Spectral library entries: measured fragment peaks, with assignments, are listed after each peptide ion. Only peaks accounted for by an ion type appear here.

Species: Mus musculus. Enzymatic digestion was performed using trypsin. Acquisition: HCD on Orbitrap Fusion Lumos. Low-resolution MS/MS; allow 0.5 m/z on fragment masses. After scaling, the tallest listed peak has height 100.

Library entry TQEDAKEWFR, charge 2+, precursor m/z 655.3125
175.12	100	y1
230.14	62	b2
322.22	16	y2
341.23	14	b3-18
418.88	20	y6^2
474.08	19	b4
508.31	33	y3
637.40	58	y4
765.43	63	y5
766.45	33	y5 iso1
836.41	33	y6
951.49	33	y7
1080.49	52	y8
1135.58	10	b9
Confidence: confident, 99%